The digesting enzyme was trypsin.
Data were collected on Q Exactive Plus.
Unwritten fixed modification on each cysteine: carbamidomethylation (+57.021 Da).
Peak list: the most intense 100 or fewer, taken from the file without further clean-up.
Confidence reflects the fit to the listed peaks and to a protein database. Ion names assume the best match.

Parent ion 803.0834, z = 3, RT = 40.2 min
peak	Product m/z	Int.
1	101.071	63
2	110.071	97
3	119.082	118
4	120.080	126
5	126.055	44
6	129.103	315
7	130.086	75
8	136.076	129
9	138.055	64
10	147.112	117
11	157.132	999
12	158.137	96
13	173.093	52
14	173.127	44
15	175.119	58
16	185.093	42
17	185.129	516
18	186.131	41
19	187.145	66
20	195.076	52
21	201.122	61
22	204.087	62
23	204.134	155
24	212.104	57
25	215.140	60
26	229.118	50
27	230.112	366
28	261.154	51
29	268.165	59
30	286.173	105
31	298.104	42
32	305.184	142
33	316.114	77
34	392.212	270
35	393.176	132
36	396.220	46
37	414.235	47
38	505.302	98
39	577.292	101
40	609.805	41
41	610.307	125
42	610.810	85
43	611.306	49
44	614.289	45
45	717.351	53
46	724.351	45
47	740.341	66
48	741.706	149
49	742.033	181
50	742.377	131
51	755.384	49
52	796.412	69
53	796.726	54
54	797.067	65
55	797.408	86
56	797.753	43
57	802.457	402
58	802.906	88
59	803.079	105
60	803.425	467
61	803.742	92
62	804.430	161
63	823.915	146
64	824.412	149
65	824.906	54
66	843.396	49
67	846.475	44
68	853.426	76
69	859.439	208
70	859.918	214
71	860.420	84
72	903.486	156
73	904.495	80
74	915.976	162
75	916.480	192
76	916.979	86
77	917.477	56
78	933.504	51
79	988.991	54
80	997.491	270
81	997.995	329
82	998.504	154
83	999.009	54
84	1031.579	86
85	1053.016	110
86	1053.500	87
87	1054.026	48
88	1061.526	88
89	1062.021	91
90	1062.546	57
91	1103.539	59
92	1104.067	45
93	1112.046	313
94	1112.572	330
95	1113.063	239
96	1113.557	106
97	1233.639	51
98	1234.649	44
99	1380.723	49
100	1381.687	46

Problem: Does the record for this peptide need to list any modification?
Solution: Negative.

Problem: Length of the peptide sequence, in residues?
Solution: Length: 22 residues.

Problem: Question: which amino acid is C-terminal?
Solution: K, that is, lysine.

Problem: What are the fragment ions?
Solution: {"147.112": "y1", "204.134": "y2", "305.184": "y3", "392.212": "y4", "505.302": "y5", "846.475": "y8", "903.486": "y9", "1031.579": "y10", "1233.639": "y12", "1380.723": "y13", "755.384": "y14++", "823.915": "y15++", "859.439": "y16++", "915.976": "y17++", "997.491": "y18++", "1061.526": "y19++", "1112.046": "y20++", "741.706": "y20+++", "185.129": "b2", "286.173": "b3", "414.235": "b4", "577.292": "b5", "129.103": "y1-H2O", "130.086": "y1-NH3", "988.991": "y18-NH3++", "1053.016": "y19-NH3++", "1103.539": "y20-NH3++", "268.165": "b3-H2O", "396.220": "b4-H2O", "157.132": "a2", "803.079": "precursor+++", "173.127": "internal LS-CO", "187.145": "internal IT-CO", "201.122": "internal LS", "212.104": "internal TQ-H2O", "215.140": "internal IT", "230.112": "internal TQ", "393.176": "internal TQY", "101.071": "imm. Q", "110.071": "imm. H", "120.080": "imm. F", "136.076": "imm. Y", "158.137": "a2 13C", "186.131": "b2 13C", "824.412": "y15++ 13C", "824.906": "y15++ 13C2", "904.495": "y9 13C", "916.480": "y17++ 13C", "916.979": "y17++ 13C2", "917.477": "y17++ 13C3", "997.995": "y18++ 13C", "998.504": "y18++ 13C2", "999.009": "y18++ 13C3", "1062.021": "y19++ 13C", "1234.649": "y12 13C"}

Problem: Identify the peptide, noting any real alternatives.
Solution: AITQYIAHEFSDKGNNLLSTGK [0.99]